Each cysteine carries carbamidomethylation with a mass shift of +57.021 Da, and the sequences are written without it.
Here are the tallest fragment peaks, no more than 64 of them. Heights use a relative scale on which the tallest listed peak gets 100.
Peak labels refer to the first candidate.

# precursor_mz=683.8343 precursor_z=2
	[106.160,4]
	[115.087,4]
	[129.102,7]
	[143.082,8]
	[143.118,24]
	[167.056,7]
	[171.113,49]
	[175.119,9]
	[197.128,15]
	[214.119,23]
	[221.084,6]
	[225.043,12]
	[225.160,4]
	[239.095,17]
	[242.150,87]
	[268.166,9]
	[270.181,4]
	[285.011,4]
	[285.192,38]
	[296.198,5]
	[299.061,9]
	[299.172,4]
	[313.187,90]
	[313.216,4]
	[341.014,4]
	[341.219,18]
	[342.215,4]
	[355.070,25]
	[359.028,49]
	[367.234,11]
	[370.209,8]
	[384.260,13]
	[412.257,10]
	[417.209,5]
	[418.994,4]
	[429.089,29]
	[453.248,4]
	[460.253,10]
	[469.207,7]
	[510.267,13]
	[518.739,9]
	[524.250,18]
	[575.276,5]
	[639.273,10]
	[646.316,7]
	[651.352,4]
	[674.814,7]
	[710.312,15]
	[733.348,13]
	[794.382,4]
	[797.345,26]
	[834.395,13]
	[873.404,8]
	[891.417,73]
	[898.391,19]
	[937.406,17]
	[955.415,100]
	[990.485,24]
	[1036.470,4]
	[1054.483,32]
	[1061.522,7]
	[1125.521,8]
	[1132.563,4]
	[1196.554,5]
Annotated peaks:
int(AA-CO): 115.09
int(AA): 143.08
a2+: 143.12
b2+: 171.11
y1+: 175.12
int(AAA): 214.12
b3+: 242.15
a4+: 285.19
int(AAVG): 299.17
b4+: 313.19
a5+: 384.26
b5+: 412.26
y4-CH4SO+: 460.25
y9-H2O++: 469.21
y10-H2O++: 518.74
y4+: 524.25
y5-CH4SO+: 575.28
y5+: 639.27
y6-CH4SO+: 646.32
y6+: 710.31
y7-CH4SO+: 733.35
y7+: 797.35
y8-CH4SO+: 834.40
y9-CH4SO+: 891.42
y8+: 898.39
y9-H2O+: 937.41
y9+: 955.42
y10-CH4SO+: 990.49
y10-H2O+: 1036.47
y10+: 1054.48
y11-CH4SO+: 1061.52
y11+: 1125.52
y12-CH4SO+: 1132.56
y12+: 1196.55
Call: VAAAVGTSADTM(ox)TR - 99%
Modified residues: oxidation on M12; Calculated monoisotopic mass: 1365.6558 Da; Matched intensity: 72%; Bonds covered: 10 of 13; Neutral mass: 1365.654 Da

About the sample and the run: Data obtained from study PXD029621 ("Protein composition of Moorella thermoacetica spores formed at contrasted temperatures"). The sample was prepared from Moorella thermoacetica ATCC 39073. Recorded for this sample: strain: ATCC 39073; material: spores; treatment: sporulation at 55 °C; medium: meat liver agar; extract: total spore protein extract. For digestion, trypsin was used. Acquisition details: instrument Exactive Plus, fragmentation HCD.